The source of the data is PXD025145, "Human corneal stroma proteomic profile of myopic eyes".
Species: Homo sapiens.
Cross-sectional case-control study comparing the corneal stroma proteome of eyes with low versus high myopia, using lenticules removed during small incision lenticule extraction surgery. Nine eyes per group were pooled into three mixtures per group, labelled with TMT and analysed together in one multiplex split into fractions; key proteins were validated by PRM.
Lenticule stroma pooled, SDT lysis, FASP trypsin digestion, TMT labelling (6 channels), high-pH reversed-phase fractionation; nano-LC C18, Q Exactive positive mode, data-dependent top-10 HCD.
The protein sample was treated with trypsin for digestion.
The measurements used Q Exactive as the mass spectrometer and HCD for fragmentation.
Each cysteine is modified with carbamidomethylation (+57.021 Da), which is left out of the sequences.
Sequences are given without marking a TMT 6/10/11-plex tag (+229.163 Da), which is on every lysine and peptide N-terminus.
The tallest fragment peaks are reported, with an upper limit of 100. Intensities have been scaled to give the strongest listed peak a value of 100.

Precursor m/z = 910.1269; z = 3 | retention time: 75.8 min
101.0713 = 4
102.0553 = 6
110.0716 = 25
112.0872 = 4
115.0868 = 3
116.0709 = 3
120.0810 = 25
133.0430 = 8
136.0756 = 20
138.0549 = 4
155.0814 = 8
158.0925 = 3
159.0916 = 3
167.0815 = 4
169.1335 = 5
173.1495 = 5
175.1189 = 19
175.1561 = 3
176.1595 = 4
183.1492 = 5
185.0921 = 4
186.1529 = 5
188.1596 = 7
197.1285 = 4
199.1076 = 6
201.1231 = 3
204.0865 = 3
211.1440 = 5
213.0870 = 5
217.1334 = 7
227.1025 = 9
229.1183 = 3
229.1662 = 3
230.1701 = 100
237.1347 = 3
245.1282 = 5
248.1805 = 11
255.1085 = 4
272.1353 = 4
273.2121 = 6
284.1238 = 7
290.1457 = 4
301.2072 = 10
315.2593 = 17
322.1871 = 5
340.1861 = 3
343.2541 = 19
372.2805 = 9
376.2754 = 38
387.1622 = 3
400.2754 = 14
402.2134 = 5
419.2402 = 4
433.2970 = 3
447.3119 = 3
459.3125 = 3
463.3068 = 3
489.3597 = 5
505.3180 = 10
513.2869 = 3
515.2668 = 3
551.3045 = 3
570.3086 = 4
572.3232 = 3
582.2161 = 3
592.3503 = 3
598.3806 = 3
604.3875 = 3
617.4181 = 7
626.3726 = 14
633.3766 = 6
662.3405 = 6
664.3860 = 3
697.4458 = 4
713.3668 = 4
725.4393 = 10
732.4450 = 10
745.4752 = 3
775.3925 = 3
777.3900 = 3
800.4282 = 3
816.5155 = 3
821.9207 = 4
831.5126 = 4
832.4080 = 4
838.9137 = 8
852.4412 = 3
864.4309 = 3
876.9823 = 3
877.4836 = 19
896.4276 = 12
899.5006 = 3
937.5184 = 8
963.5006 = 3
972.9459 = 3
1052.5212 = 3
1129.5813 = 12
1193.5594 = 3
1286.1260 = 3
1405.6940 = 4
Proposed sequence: IGPEVPDDRDFEPSLGPVCPFR
Estimated confidence: 0.99
Precursor error: +2.2 ppm
Explained intensity: 46%
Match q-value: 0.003
Neutral mass: 2727.359 Da
Order not fixed by the main ion series: P3-E4, P6-D7, R9-D10, F11-E12, P13-L15, P17-C19
Fragment ions:
102.0553  imm. E
112.0872  imm. R-NH3
120.0810  imm. F
133.0430  imm. C(cam)
158.0925  y1-NH3
175.1189  y1
230.1701  tag ion
284.1238  int(GPE)
315.2593  a1
322.1871  y2
343.2541  b1
372.2805  a2
387.1622  int(DDR)
400.2754  b2
402.2134  y3-NH3
419.2402  y3
626.3726  b4
662.3405  b10^2
697.4458  a5
725.4393  b5
775.3925  y6
832.4080  y7
838.9137  y14^2
896.4276  y15^2
937.5184  b7
1129.5813  y10
1193.5594  y21^2
1405.6940  y12